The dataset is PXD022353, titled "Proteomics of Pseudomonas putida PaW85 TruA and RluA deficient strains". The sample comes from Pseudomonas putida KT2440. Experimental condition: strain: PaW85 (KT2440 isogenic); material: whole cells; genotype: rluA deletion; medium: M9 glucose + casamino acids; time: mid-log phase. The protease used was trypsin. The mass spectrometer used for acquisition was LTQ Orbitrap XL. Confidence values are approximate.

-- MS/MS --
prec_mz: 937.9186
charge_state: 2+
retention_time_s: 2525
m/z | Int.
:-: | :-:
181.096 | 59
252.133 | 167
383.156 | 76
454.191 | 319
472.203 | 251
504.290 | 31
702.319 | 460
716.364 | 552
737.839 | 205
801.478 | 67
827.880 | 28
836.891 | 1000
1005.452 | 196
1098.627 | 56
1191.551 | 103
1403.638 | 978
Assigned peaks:
504.290,y4
716.364,y6 +PD
1005.452,y9 +SSD
1191.551,y11 +SV
1403.638,y13 +PD
702.319,y13(2+)
737.839,y14(2+) +A
836.891,y16(2+) +PT
472.203,b5
827.880,y16-H2O(2+)
383.156,b4-H2O
454.191,b5-H2O
Assignment: SDPTAPDSVSSDPDNKSR, probability 90%
Mods: none; Formula: C74H119N23O34; Theoretical neutral mass: 1873.8290 Da; Backbone bonds with an ion: 7 of 17; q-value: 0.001; From protein: Uncharacterized protein (PP_5643, A0A140FWJ5); Location: 82-99; Taxon: Pseudomonas putida; Observed mass: 1873.823 Da; Order not shown by the fragments: S1-D2, P3-T4, P6-D7, S8-V9, S10-D12, P13-D14, N15-R18